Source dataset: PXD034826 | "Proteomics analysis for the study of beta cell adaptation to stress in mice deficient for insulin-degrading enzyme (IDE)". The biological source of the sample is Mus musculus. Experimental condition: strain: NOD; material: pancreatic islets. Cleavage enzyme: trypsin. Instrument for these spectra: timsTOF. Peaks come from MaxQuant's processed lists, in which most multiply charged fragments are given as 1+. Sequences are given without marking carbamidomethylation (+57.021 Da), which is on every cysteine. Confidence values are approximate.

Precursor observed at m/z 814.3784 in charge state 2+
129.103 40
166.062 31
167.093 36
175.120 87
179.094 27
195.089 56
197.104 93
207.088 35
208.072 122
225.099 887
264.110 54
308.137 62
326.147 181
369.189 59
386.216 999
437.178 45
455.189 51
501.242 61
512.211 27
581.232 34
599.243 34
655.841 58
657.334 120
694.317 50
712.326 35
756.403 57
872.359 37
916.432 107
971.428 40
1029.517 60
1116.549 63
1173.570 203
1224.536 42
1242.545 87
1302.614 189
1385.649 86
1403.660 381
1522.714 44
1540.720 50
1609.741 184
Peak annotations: {"175.12": "y1", "386.22": "y3", "501.24": "y4", "657.33": "y6", "756.40": "y7", "916.43": "y8", "1029.52": "y9", "1116.55": "y10", "1173.57": "y11", "1302.61": "y12", "1403.66": "y13", "1540.72": "y14", "225.10": "b2", "326.15": "b3", "455.19": "b4", "512.21": "b5", "599.24": "b6", "712.33": "b7", "872.36": "b8", "971.43": "b9", "1242.55": "b12", "369.19": "y3-NH3", "1385.65": "y13-H2O", "1522.71": "y14-H2O", "207.09": "b2-H2O", "308.14": "b3-H2O", "437.18": "b4-H2O", "581.23": "b6-H2O", "694.32": "b7-H2O", "1224.54": "b12-H2O", "197.10": "a2"}
First choice: SHTEGSLCVGVDPNR (confidence 0.99)
Chemical formula: C65H106N22O25S
Theoretical neutral mass: 1626.7420 Da
Mass error: +0.1 ppm
Matched intensity: 88%
Bonds covered: 12 of 14
From protein: Carboxypeptidase A1 (Cpa1, Q7TPZ8)
Location: 241-255
Protein's organism: Mus musculus
Neutral mass: 1626.742 Da